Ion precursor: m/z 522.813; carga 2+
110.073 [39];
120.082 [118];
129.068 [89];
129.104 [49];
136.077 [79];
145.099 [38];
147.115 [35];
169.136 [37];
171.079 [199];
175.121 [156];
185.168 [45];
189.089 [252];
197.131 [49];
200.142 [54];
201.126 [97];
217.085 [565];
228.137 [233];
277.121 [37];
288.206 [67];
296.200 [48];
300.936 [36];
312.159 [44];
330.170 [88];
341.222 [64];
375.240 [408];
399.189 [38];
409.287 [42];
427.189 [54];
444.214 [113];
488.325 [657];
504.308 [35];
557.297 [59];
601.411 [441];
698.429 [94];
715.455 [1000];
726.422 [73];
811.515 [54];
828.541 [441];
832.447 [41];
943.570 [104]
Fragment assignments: y1 at 175.121 | y2 at 288.206 | y3 at 375.240 | y4 at 488.325 | y5 at 601.411 | y6 at 715.455 | y7 at 828.541 | y8 at 943.570 | b2 at 217.085 | b3 at 330.170 | b4 at 444.214 | b5 at 557.297 | y6-17 at 698.429 | y7-17 at 811.515 | b3-18 at 312.159 | b4-17 at 427.189 | a2 at 189.089 | internal IN-28 at 200.142 | internal LS at 201.126 | internal IN at 228.137 | internal INL at 341.222
Sequence: TDINLLSLR
Confidence in the match: confident
Modified residues: none | Elemental formula: C45H81N13O15 | Cleavages seen: 8 of 8 | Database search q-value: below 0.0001 | Precursor neutral mass: 1043.611 Da

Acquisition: Conditions of this sample: material: bacterial cells; medium: meat simulation medium; time: exponential growth phase. The enzyme used for digestion was trypsin. Instrument = Q Exactive HF-X; fragmentation = HCD.